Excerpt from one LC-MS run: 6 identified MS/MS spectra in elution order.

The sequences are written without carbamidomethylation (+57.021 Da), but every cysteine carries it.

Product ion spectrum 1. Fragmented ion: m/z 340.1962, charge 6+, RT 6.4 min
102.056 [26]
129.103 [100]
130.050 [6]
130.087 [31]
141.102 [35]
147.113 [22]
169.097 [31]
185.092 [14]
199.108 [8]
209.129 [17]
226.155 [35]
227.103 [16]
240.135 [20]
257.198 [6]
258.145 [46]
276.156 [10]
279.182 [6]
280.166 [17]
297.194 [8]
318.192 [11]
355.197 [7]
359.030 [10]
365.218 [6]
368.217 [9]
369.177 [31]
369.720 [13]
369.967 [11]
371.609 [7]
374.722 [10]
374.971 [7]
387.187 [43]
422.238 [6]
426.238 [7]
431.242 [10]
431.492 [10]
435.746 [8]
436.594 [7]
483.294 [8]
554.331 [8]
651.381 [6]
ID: KPAPEKKPAEKKPTTEEK
Confidence in the match: 90%
Close rivals: none
Precursor error: +1.1 ppm | Intensity explained: 58% | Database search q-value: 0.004
Ion assignments: 129.10 -> y1-H2O, 258.15 -> y2-H2O, 387.19 -> y3-H2O, 226.16 -> b2, 130.09 -> y1-NH3, 102.06 -> Imm-E, 147.11 -> y1, 280.17 -> b3-NH3, 209.13 -> b2-NH3, 276.16 -> y2, 483.29 -> PEKK internal, 554.33 -> PAEKK internal, 297.19 -> b3, 355.20 -> PEK internal, 426.24 -> APEK internal, 651.38 -> b6, 279.18 -> b3-H2O

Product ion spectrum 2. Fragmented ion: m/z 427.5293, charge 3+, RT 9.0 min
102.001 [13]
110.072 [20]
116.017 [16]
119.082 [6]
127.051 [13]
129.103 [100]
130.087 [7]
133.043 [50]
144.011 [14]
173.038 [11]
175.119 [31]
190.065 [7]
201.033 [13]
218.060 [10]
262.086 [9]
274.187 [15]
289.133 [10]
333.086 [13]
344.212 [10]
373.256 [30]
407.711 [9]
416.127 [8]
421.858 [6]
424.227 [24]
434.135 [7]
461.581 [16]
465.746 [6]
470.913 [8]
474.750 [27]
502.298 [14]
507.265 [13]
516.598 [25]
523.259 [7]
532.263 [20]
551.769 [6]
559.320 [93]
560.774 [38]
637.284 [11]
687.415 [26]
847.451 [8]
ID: CGDTCKGEVVR
Confidence in the match: 99%
Close rivals: none
Precursor error: +0.9 ppm | Intensity explained: 62% | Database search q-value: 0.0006
Ion assignments: 559.32 -> y5, 133.04 -> a1, 560.77 -> y10++, 175.12 -> y1, 373.26 -> y3, 474.75 -> y8++, 687.42 -> y6, 424.23 -> y7++, 532.26 -> y9++, 274.19 -> y2, 502.30 -> y4, 333.09 -> b3, 289.13 -> CK internal, 344.21 -> y6++, 218.06 -> b2, 262.09 -> TC internal, 847.45 -> y7, 416.13 -> b4-H2O, 190.07 -> a2, 434.14 -> b4, 523.26 -> y9-H2O++, 551.77 -> y10-H2O++, 421.86 -> p-NH3+++, 465.75 -> y8-H2O++

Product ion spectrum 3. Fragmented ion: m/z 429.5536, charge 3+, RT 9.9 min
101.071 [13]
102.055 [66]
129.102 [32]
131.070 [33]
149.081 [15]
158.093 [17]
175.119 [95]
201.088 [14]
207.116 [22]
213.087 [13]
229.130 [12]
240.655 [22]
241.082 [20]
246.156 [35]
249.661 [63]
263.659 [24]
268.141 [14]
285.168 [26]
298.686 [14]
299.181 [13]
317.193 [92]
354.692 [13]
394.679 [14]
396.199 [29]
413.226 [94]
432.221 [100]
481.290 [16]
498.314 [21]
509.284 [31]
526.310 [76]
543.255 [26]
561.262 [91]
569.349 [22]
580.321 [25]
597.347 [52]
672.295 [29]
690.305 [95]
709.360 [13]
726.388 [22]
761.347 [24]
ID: QRQLAEEDAAR
Confidence in the match: 99%
Close rivals: none
Precursor error: +1.2 ppm | Intensity explained: 83% | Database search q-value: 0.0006
Ion assignments: 432.22 -> y4, 175.12 -> y1, 690.31 -> y6, 413.23 -> b3, 317.19 -> y3, 561.26 -> y5, 526.31 -> b4, 102.06 -> Imm-E, 597.35 -> b5, 246.16 -> y2, 509.28 -> b4-NH3, 396.20 -> b3-NH3, 672.30 -> y6-H2O, 543.26 -> y5-H2O, 285.17 -> b2, 580.32 -> b5-NH3, 761.35 -> y7, 263.66 -> b4++, 726.39 -> b6, 569.35 -> a5, 207.12 -> b3++, 498.31 -> a4, 158.09 -> y1-NH3, 201.09 -> AE internal, 268.14 -> b2-NH3, 709.36 -> b6-NH3, 101.07 -> a1, 354.69 -> b6-H2O++, 299.18 -> y3-H2O, 229.13 -> y2-NH3

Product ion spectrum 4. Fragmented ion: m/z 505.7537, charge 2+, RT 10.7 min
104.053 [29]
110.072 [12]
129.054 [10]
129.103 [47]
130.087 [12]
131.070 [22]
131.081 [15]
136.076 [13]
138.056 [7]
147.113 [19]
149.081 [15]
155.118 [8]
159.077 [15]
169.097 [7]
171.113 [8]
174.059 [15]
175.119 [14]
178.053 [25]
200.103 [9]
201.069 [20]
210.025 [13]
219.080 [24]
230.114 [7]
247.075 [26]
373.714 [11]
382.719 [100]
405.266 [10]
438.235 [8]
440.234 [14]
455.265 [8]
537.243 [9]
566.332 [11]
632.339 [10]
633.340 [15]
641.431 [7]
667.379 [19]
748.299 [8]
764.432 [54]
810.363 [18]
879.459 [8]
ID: MDPTKQYK
Confidence in the match: 99%
Close rivals: none
Precursor error: +2.6 ppm | Intensity explained: 57% | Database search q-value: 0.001
Ion assignments: 382.72 -> y6++, 764.43 -> y6, 129.10 -> y1-H2O, 104.05 -> Imm-M, 247.08 -> b2, 219.08 -> a2, 147.11 -> y1, 667.38 -> y5, 440.23 -> y7++, 136.08 -> Imm-Y, 130.09 -> y1-NH3, 373.71 -> y6-H2O++, 566.33 -> y4, 879.46 -> y7, 455.27 -> PTKQ internal, 438.24 -> y3

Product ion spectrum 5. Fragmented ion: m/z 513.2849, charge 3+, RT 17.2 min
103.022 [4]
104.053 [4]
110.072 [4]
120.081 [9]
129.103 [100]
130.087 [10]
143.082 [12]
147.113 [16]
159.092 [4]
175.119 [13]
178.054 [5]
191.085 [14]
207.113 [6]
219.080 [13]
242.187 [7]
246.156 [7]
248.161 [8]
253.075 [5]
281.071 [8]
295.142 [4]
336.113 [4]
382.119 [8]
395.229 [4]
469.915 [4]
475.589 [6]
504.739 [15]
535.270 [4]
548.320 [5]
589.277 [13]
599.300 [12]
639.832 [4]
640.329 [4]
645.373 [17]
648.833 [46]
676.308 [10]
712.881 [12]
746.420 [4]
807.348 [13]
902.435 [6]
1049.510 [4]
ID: LKVQYRPEEFTK
Confidence in the match: 99%
Close rivals: none
Precursor error: +1.8 ppm | Intensity explained: 54% | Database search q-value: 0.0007
Ion assignments: 129.10 -> y1-H2O, 648.83 -> y10++, 147.11 -> y1, 712.88 -> y11++, 599.30 -> y9++, 130.09 -> y1-NH3, 120.08 -> Imm-F, 248.16 -> y2, 242.19 -> b2, 475.59 -> y11+++, 640.33 -> y10-H2O++ iso1, 639.83 -> y10-H2O++, 395.23 -> y3, 535.27 -> y8++

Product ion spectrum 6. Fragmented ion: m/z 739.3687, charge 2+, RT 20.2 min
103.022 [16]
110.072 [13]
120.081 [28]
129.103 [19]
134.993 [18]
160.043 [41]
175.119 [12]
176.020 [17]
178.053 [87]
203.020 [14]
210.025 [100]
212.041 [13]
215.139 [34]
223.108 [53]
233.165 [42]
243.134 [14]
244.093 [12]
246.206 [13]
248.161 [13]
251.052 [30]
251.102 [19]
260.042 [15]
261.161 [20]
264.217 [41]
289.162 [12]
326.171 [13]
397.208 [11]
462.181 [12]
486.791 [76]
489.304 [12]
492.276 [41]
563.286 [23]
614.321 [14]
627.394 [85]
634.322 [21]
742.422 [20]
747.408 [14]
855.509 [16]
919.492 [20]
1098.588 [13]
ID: SYENELDPLKNR
Confidence in the match: 99%
Close rivals: none
Precursor error: +1.3 ppm | Intensity explained: 24% | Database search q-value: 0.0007
Ion assignments: 627.39 -> y5, 223.11 -> a2, 742.42 -> y6, 251.10 -> b2, 855.51 -> y7, 614.32 -> y10++, 1098.59 -> y9, 326.17 -> LDP internal, 175.12 -> y1, 289.16 -> y2

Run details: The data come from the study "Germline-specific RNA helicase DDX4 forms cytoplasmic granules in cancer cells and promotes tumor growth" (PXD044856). Sample source (organism): Homo sapiens. Immunoprecipitation with anti-DDX4 or control IgG; peptides separated on a 15 cm C18 nano-column with a 40 min gradient on Easy-nLC1200 coupled to Q Exactive HF, data-dependent top-10 HCD. Experimental condition: treatment: anti-DDX4 immunoprecipitation; extract: immunoprecipitate. For digestion, trypsin was used. Fragmented using HCD.